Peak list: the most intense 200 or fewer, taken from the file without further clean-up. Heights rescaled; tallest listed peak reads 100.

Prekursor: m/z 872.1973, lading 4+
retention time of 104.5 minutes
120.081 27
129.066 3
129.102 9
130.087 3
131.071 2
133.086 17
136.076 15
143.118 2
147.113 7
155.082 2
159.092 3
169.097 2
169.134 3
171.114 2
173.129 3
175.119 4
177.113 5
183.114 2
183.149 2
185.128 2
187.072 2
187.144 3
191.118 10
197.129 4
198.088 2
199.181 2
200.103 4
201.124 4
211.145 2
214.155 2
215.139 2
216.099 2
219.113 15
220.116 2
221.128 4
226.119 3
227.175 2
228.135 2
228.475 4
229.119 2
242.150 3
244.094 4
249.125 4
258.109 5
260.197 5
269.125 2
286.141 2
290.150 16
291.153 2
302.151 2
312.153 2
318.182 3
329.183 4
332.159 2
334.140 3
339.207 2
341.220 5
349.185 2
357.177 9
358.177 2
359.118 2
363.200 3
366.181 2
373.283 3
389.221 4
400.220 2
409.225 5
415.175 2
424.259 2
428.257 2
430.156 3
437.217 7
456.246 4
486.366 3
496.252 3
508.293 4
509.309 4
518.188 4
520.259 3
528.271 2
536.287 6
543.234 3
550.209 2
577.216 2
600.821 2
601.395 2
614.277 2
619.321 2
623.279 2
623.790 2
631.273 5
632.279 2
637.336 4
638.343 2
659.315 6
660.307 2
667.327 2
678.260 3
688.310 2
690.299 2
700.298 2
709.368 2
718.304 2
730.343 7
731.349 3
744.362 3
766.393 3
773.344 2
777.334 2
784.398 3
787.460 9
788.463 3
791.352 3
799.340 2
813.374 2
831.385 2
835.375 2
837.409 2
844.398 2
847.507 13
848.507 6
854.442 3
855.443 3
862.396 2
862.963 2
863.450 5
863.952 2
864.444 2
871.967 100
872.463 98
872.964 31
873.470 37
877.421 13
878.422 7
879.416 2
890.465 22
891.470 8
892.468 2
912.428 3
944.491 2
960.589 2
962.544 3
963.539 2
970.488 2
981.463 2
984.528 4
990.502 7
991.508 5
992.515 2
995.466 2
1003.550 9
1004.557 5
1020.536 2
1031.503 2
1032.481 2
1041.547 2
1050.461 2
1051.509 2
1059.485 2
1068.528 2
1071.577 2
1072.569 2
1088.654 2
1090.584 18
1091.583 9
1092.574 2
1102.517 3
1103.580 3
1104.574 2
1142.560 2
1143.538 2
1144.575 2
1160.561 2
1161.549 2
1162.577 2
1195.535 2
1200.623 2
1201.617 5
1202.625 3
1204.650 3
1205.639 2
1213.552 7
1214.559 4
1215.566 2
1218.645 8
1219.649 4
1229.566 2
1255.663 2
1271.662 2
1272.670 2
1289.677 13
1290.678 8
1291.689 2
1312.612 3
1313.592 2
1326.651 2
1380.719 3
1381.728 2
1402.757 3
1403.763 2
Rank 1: AGEVVPPAMYQFSQYVCQQTGLQIPQLPAPPK 90%
Modifications: none
Chemical formula: C159H245N39O45S2
Theoretical neutral mass: 3484.7523 Da
Precursor error: +2.2 ppm
Explained intensity: 13%
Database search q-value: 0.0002
Source protein: MICOS complex subunit MIC13 (MICOS13, Q5XKP0)
Taxon: Homo sapiens
Precursor neutral mass: 3484.760 Da
Residues the ladder does not order: P6-L22, P25-L27, P28-A29
Ions assigned:
- 120.08: imm. F
- 136.08: imm. Y
- 847.51: y8
- 129.10: y1-H2O
- 357.18: b4
- 147.11: y1
- 848.51: y8+i
- 341.22: y3
- 258.11: b3
- 509.31: y5
- 329.18: a4
- 456.25: b5
- 130.09: y1-NH3
- 129.07: b2
- 854.44: y31⁴⁺
- 424.26: y8²⁺
- 171.11: y3²⁺
- 960.59: y9
- 358.18: b4+i
- 1088.65: y10

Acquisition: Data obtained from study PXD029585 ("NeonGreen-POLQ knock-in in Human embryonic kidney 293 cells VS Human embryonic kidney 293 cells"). Material from Homo sapiens was analysed. Sample conditions: strain: HEK-293T; material: nuclear extract; extract: mNeonGreen-Trap immunoprecipitation. Digestion was done with trypsin. Fragmentation by HCD; spectra measured on Orbitrap Exploris 480.